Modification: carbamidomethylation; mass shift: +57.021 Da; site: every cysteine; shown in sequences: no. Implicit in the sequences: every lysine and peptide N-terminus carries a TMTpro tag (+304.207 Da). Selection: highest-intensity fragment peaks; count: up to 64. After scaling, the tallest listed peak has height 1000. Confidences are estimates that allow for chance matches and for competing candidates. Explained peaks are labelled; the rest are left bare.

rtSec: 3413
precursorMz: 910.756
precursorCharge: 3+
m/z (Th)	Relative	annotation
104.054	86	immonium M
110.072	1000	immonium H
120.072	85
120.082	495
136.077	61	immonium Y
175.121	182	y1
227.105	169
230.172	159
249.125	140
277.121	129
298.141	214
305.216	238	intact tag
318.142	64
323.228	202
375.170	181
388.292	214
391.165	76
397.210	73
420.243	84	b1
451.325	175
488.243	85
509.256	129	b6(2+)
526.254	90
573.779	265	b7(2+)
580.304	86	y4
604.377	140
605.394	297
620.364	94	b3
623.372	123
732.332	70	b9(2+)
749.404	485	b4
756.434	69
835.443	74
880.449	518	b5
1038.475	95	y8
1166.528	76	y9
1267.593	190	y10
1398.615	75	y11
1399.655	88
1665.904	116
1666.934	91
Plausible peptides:
* DLSEMHEWMTQAEEEYLER, 0.99
PTMs: only the fixed ones
Formula: C111[13C]7H177N27[15N]2O41S2
Share of listed intensity explained: 51%
Protein match: Dystrophin (Dmd, P11531)

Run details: Species of origin: Mus musculus. Recorded for this sample: material: medial prefrontal cortex. The sample was digested using trypsin. Run on Orbitrap Fusion Lumos.